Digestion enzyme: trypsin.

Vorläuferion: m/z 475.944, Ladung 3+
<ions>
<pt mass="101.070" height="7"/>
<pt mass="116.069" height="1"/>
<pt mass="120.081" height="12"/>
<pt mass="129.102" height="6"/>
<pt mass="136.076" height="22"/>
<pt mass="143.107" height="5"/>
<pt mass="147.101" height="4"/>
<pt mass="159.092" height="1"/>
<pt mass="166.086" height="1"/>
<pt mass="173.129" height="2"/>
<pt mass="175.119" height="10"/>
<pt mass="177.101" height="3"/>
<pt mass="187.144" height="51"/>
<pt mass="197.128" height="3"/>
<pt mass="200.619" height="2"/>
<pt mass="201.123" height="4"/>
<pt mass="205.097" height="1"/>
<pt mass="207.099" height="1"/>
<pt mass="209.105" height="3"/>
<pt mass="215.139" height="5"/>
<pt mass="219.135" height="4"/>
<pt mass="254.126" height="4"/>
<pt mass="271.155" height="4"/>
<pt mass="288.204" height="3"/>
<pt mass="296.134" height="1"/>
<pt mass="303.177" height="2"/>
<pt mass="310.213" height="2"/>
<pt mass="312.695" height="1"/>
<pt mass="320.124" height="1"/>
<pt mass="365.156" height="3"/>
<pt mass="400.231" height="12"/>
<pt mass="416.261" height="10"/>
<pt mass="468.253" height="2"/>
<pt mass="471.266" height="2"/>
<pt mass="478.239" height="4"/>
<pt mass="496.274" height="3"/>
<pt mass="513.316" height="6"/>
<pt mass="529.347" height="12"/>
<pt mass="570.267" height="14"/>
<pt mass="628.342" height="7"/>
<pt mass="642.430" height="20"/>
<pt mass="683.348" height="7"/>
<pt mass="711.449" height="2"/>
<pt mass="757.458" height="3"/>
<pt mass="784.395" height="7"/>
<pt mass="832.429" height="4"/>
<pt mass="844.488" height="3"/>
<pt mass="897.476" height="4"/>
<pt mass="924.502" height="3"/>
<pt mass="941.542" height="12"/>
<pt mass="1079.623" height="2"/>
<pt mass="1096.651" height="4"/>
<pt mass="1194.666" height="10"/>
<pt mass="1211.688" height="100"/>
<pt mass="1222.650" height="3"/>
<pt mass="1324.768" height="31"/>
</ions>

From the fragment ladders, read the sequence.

For the precursor at m/z 475.944 in charge state 3+, the neutral mass is 1424.810 Da.

With water plus a proton (19.018) as the starting point, the y ladder from the C-terminus reads:
y1 175.119: +156.101 = R
y2 288.204: +113.085 = L/I
y3 416.261: +128.057 = Q
y4 529.347: +113.086 = L/I
y5 642.430: +113.083 = L/I
y6 757.458: +115.028 = possibly D
y7 844.488: +87.030 = S
y8 941.542: +97.054 = P
y10 1211.688: +270.146 = a gap, perhaps N + R
y11 1324.768: +113.080 = L/I
Last y -> MH+ (whole peptide): 101.05 = T

With a proton (1.007) as the starting point, the b ladder from the N-terminus reads:
b2 215.139: +214.132 = a gap, perhaps L/I + T
b? 784.395: +569.256 = a gap that this step does not resolve
b? 897.476: +113.081 = L/I

That gives TL[gap 270.146]PS[gap 115.028]LLQLR; these steps do not settle the rest. Leu and Ile weigh the same, so both are written L.

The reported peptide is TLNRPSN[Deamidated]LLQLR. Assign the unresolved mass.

Gap 270.146 -> NR (270.144)
Gap 115.028 -> N[Deamidated] (115.027)
The whole peptide comes to 1424.810 Da, against 1424.810 measured.

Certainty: high
What each peak is:
m/z 101.07: immonium Q
m/z 175.12: y1
m/z 187.14: a2
m/z 197.13: b2-H2O
m/z 215.14: b2
m/z 288.20: y2
m/z 416.26: y3
m/z 468.25: b4-NH3
m/z 529.35: y4
m/z 642.43: y5
m/z 757.46: y6
m/z 784.40: b7
m/z 844.49: y7
m/z 897.48: b8
m/z 941.54: y8
m/z 1079.62: y9-H2O
m/z 1194.67: y10-NH3
m/z 1211.69: y10
m/z 1324.77: y11